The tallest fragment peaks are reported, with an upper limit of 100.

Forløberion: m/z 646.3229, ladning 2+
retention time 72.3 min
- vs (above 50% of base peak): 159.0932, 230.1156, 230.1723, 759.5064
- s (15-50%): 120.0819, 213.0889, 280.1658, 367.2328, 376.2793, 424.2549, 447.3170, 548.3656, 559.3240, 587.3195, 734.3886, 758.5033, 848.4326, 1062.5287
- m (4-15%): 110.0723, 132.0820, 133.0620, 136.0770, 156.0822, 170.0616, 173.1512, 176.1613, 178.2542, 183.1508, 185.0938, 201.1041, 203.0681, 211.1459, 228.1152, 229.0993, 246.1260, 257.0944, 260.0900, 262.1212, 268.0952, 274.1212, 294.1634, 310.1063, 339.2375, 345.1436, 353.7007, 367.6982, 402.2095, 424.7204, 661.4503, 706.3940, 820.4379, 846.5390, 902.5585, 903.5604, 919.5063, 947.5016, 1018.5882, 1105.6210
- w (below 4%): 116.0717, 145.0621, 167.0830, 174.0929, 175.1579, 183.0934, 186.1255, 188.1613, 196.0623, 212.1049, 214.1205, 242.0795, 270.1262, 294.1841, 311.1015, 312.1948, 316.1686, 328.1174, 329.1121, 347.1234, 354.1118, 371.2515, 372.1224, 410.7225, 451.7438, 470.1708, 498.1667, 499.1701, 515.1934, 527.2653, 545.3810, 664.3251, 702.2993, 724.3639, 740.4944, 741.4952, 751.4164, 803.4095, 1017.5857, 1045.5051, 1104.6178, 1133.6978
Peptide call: (+229.16)-HGYFNVDPN, probability 99%
Theoretical neutral mass: 1290.6196 Da | Mass error: +9.0 ppm | Explained intensity: 48% | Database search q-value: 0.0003 | Protein match: Glutamine--tRNA ligase (glnS, B8G0E0) | Location: 511-519 | Taxon: Desulfitobacterium hafniense | Observed mass: 1290.631 Da | Peptide ends: one end was not made by the enzyme | Residues the ladder does not order: none
Assignments: 110.0723 [H immonium] | 120.0819 [F immonium] | 133.0620 [y1] | 136.0770 [Y immonium] | 212.1049 [y2-H2O] | 213.0889 [y2-NH3] | 230.1156 [y2] | 230.1723 [intact tag] | 328.1174 [y3-NH3] | 339.2375 [a1] | 345.1436 [y3] | 367.2328 [b1] | 367.6982 [b4^2] | 424.2549 [b2] | 424.7204 [b5^2] | 559.3240 [a3] | 587.3195 [b3] | 706.3940 [a4] | 734.3886 [b4] | 820.4379 [a5] | 848.4326 [b5] | 919.5063 [a6] | 947.5016 [b6] | 1045.5051 [b7-NH3] | 1062.5287 [b7]

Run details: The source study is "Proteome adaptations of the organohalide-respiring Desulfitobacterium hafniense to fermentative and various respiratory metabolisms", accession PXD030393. Organism of origin: Desulfitobacterium hafniense DCB-2. Conditions of this sample: strain: DCB-2; material: cells; extract: OFF-Gel peptide fraction; fraction: 04. Digestion: trypsin. Tandem mass spectra were obtained on Orbitrap Fusion Lumos by means of HCD fragmentation.